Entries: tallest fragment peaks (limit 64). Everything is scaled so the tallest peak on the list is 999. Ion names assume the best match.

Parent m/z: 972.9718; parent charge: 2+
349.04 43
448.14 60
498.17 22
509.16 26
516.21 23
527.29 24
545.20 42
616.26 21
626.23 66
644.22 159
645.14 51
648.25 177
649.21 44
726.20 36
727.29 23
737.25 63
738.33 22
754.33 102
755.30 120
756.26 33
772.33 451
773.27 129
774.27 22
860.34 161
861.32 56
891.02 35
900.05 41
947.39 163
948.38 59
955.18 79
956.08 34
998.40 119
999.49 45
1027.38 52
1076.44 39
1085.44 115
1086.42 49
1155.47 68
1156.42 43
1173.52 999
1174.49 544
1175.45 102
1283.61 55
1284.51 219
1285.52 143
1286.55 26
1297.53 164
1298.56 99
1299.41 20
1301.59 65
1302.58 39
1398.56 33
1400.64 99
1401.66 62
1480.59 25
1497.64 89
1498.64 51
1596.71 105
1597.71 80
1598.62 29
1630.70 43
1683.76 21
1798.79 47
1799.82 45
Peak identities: 349.04 (y3+ +SDK); 448.14 (y4+ +V); 648.25 (y6+ +TV); 860.34 (y8+ +PD); 947.39 (y9+ +S); 1076.44 (y10+ +E); 1173.52 (y11+ +P); 1301.59 (y12+ +Q); 1400.64 (y13+ +V); 1630.70 (y15+ +TE); 545.20 (b5+); 644.22 (b6+ +V); 772.33 (b7+ +Q); 998.40 (b9+ +PE); 1085.44 (b10+ +S); 1297.53 (b12+ +PD); 1398.56 (b13+ +T); 1497.64 (b14+ +V); 1596.71 (b15+ +V); 1683.76 (b16+ +S); 1155.47 (y11-H2O+); 1283.61 (y12-H2O+); 1284.51 (y12-NH3+); 527.29 (b5-H2O+); 626.23 (b6-H2O+); 754.33 (b7-H2O+); 755.30 (b7-NH3+); 1480.59 (b14-NH3+); 616.26 (a6+); 645.14 (b6+ M+1); 649.21 (y6+ M+1); 756.26 (b7-NH3+ M+1); 773.27 (b7+ M+1); 861.32 (y8+ M+1); 948.38 (y9+ M+1); 999.49 (b9+ M+1); 1086.42 (b10+ M+1); 1174.49 (y11+ M+1); 1285.52 (y12-NH3+ M+1); 1298.56 (b12+ M+1); 1302.58 (y12+ M+1); 1401.66 (y13+ M+1); 1498.64 (b14+ M+1); 1597.71 (b15+ M+1)
Best match: KGETEVQPESPDTVVSDK - 99%
Calculated mass: 1943.9324 Da; Precursor mass error: -1.7 ppm; Explained intensity: 87%; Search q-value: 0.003

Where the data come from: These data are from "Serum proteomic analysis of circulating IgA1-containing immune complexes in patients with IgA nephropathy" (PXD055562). Experimental condition: organism: Homo sapiens; material: blood serum; extract: polymeric IgA1 fraction. Protease used: trypsin. Instrument: LTQ Orbitrap Velos. Fragments were measured at unit resolution, so match them within 0.5 m/z.